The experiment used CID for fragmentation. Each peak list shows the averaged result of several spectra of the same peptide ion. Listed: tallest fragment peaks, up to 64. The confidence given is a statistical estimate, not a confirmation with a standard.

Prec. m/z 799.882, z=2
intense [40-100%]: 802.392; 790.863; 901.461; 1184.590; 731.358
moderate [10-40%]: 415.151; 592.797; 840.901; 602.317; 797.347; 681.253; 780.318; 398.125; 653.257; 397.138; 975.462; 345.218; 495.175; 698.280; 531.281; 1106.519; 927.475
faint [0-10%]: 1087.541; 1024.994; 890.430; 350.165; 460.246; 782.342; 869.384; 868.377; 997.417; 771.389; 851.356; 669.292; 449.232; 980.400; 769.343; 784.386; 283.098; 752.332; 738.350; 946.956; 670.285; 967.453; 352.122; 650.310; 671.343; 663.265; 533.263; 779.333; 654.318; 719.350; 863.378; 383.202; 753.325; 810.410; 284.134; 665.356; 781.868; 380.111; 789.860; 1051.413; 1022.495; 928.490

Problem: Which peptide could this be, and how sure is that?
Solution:
  QGGGDPWVAEAADLGR	near certain, 99%

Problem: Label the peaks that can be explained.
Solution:
m/z 283.098: b4-NH3+
m/z 284.134: PW internal
m/z 345.218: y3+
m/z 383.202: PWV internal
m/z 397.138: b5-H2O+
m/z 398.125: b5-NH3+
m/z 415.151: b5+
m/z 460.246: y4+
m/z 495.175: b6-NH3+
m/z 531.281: y5+
m/z 592.797: y11++
m/z 602.317: y6+
m/z 650.310: y12++
m/z 654.318: PWVAEA internal
m/z 670.285: a7+
m/z 681.253: b7-NH3+
m/z 698.280: b7+
m/z 731.358: y7+
m/z 769.343: a8+
m/z 779.333: b8-H2O+
m/z 780.318: b8-NH3+
m/z 784.386: y8-H2O+
m/z 790.863: precursor-H2O++
m/z 797.347: b8+
m/z 802.392: y8+
m/z 851.356: b9-NH3+
m/z 868.377: b9+
m/z 869.384: b9+ iso1
m/z 901.461: y9+
m/z 980.400: b10-NH3+
m/z 997.417: b10+
m/z 1087.541: y10+
m/z 1184.590: y11+

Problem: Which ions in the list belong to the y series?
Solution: y3, y4, y5, y6, y7, y8, y9, y10, y11 and y12.